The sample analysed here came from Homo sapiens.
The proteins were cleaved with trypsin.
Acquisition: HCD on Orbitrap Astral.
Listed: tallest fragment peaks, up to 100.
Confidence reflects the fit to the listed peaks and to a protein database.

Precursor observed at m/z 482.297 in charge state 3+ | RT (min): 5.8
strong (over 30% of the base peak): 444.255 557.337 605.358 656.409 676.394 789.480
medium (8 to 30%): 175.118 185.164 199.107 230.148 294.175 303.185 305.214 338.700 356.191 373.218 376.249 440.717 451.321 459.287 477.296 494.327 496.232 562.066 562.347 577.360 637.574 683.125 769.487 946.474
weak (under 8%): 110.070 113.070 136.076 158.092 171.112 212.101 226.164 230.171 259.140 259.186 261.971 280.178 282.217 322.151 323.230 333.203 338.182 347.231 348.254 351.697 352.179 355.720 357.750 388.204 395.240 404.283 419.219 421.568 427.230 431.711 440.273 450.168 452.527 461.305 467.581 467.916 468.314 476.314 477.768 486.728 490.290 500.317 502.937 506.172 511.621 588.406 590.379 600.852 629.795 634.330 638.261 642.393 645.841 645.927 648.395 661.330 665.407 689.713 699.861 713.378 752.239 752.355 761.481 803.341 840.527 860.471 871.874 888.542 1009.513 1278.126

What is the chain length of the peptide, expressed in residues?
Number of residues: 11.

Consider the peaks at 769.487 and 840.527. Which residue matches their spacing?
Gap of 71.040 observed, consistent with residue mass 71.037 for alanine (A).

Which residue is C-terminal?
Arginine, symbol R.

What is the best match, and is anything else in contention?
[TMTpro]-ATQALVLAPTR (99%)

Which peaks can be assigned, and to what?
175.118: y1
373.218: y3
444.255: y4
557.337: y5
656.409: y6
769.487: y7
840.527: y8
376.249: b1
477.296: b2
605.358: b3
676.394: b4
789.480: b5
888.542: b6
158.092: y1-NH3
259.140: y2-NH3
356.191: y3-NH3
427.230: y4-NH3
459.287: b2-H2O
348.254: a1
577.360: a3
648.395: a4
761.481: a5
171.112: internal-PT-CO
199.107: internal-PT
305.214: cleaved tag

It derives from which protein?
Eukaryotic initiation factor 4A-I (EIF4A1, P60842), residues 100 to 110.